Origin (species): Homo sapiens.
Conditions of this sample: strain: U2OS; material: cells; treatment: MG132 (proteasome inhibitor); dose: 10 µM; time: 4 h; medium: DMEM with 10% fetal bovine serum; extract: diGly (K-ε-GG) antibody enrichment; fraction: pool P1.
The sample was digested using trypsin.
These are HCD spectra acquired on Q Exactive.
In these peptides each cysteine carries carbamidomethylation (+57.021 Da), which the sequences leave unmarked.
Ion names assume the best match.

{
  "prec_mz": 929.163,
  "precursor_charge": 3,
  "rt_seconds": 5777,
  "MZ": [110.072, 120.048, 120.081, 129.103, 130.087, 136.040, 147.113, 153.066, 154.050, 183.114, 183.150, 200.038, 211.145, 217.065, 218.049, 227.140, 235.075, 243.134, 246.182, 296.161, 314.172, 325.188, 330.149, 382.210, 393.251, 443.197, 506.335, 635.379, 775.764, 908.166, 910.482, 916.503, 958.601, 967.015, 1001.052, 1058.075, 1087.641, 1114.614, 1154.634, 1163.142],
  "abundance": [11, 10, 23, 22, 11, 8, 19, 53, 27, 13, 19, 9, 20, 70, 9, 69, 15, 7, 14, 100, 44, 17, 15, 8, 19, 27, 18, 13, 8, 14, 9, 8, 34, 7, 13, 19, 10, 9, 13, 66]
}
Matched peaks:
y1	147.113
y2	246.182
y3	393.251
y4	506.335
y5	635.379
y8	958.601
y9	1087.641
y16^2	1001.052
y17^2	1058.075
y18^2	1114.614
y19^2	1163.142
b2	227.140
b3	314.172
y1-H2O	129.103
y1-NH3	130.087
y19-NH3^2	1154.634
b3-H2O	296.161
b4-H2O	443.197
int. PL-CO	183.150
int. PL	211.145
int. SM[Oxidation]-H2O	217.065
int. SM[Oxidation]	235.075
int. IE	243.134
int. PLN	325.188
int. PLNG	382.210
imm. F	120.081
Likeliest peptide: [Acetyl]-ALSM[Oxidation]PLNGLKEEDK[GG]EPLIELFVK
Estimated confidence: about even, 60%
Not ruled out: [Acetyl]-ALSM[Oxidation]PLNGLK[GG]EEDKEPLIELFVK [less likely, 35%]
Too few site-determining ions to place the modification firmly.
From protein: Chloride intracellular channel protein 4 (CLIC4, Q9Y696)
Protein positions: 2-24
Precursor neutral mass: 2784.467 Da